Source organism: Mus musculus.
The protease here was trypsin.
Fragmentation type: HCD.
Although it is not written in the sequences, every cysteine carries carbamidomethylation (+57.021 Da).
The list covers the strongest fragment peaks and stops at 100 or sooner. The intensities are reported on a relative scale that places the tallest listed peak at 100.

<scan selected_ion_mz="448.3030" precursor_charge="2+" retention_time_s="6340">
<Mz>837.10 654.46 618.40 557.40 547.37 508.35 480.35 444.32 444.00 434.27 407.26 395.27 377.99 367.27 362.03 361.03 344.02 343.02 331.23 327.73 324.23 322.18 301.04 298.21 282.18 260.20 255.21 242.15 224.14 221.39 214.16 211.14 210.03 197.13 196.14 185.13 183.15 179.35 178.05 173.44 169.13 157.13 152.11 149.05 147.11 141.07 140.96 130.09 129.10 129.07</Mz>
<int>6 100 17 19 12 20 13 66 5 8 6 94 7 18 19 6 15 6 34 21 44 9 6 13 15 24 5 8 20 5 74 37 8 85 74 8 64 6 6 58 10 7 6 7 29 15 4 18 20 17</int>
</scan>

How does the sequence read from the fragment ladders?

The neutral mass is 894.591 Da for the 2+ precursor at m/z 448.3030.

y ions: C-terminus first, starting mass water plus a proton (19.018):
y1 147.11: +128.09 = K
y2 260.20: +113.09 = L/I
y3 331.23: +71.03 = A
y4 444.32: +113.09 = L/I
y5 557.40: +113.08 = L/I
y6 654.46: +97.06 = P
The last y ion falls 241.14 short of MH+, which corresponds to a gap (could be L/I + Q, in either order)

What the steps support is [gap 241.14]PLLALK; they leave the rest open. L stands for leucine or isoleucine, which have the same mass.

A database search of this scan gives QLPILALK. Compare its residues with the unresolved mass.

241.14: QL, 241.143 by calculation
The peptide's calculated mass is 894.590 Da.

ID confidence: 0.99
What each peak is:
129.10	y1-H2O
130.09	y1-NH3
147.11	y1
214.16	a2
224.14	b2-H2O
242.15	b2
260.20	y2
298.21	internal ILA
322.18	b3-NH3
324.23	internal LPI
327.73	y6++
331.23	y3
395.27	internal PILA
434.27	b4-H2O
444.32	y4
508.35	internal PILAL
557.40	y5
618.40	b6-H2O
654.46	y6